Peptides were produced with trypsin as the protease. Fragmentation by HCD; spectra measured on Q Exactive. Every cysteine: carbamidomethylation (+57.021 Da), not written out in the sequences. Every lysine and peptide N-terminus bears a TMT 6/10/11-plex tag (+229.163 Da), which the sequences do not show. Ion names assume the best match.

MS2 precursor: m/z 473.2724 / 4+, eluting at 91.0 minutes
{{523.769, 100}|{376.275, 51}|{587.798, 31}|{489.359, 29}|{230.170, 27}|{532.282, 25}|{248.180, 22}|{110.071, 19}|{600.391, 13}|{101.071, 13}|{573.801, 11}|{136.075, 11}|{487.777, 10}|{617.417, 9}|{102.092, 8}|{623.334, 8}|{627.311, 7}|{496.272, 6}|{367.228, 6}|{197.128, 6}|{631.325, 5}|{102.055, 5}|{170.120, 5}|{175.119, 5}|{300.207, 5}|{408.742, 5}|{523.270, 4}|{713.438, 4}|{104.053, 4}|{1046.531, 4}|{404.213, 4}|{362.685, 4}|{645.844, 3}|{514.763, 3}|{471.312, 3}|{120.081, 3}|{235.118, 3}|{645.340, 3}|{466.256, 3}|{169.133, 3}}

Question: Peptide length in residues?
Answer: Number of residues: 12.

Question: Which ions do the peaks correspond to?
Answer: b7++ = 523.769, y1 = 376.275, b8++ = 587.798, y2 = 489.359, whole tag = 230.170, y3-NH3 = 600.391, Imm-Q = 101.071, y3 = 617.417, int PV = 197.128, b3-NH3 = 631.325, Imm-M = 104.053, b7 = 1046.531, b7-H2O++ = 514.763, b6++ = 466.256, int PV-CO = 169.133

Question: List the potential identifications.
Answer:
1) MMRPVSDQVQIK (secure, 99%)

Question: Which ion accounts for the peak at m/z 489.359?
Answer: m/z 489.359 is y2: the last 2 residues (IK), charge 1+.

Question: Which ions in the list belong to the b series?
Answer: b6, b7 and b8.

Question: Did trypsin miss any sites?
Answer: Zero missed sites.

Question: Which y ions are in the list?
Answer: y1, y2 and y3.